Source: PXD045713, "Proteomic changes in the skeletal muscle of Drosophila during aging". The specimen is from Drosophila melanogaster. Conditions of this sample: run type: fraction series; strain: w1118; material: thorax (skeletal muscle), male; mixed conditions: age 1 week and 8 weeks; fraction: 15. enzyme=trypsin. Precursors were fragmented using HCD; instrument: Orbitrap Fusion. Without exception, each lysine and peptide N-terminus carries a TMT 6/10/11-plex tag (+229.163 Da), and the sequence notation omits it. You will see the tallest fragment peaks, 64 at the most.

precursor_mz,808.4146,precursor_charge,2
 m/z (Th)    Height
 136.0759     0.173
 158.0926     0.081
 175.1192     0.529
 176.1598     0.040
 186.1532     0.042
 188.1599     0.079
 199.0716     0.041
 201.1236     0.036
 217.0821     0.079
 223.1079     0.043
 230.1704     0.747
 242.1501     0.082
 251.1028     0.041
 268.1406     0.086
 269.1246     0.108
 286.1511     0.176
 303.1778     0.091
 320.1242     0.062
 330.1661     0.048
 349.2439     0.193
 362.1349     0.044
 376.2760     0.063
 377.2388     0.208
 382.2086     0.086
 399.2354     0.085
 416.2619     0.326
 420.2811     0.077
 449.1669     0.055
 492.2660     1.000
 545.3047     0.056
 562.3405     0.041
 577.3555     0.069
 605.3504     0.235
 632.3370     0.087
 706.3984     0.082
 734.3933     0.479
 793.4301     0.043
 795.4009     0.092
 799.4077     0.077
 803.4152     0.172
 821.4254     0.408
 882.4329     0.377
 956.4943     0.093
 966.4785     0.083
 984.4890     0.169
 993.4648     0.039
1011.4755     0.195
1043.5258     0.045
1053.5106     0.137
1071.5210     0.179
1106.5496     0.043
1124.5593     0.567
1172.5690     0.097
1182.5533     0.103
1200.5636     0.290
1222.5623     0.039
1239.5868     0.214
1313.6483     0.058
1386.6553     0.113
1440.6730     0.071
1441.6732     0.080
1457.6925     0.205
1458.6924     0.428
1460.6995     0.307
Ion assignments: 175.1192: y(1), 303.1778: y(2), 416.2619: y(3), 545.3047: y(4), 632.3370: y(5), 795.4009: y(6), 882.4329: y(7), 1011.4755: y(8), 1124.5593: y(9), 1239.5868: y(10), 377.2388: b(1), 492.2660: b(2), 605.3504: b(3), 734.3933: b(4), 821.4254: b(5), 984.4890: b(6), 1071.5210: b(7), 1200.5636: b(8), 1313.6483: b(9), 158.0926: y(1)-NH3, 286.1511: y(2)-NH3, 399.2354: y(3)-NH3, 993.4648: y(8)-H2O, 1106.5496: y(9)-H2O, 1222.5623: y(10)-NH3, 803.4152: b(5)-H2O, 966.4785: b(6)-H2O, 1053.5106: b(7)-H2O, 1182.5533: b(8)-H2O, 349.2439: a(1), 577.3555: a(3), 706.3984: a(4), 793.4301: a(5), 956.4943: a(6), 1043.5258: a(7), 1172.5690: a(8), 799.4077: precursor-H2O^2, 199.0716: internal ES-H2O, 217.0821: internal ES, 223.1079: internal SY-CO, 242.1501: internal LQ, 251.1028: internal SY, 330.1661: internal IES, 136.0759: immonium Y, 230.1704: intact tag
ID: FDIESYSELQR (high)
Mass error: +3.3 ppm
Cleavages seen: 10 of 10
Observed mass: 1614.815 Da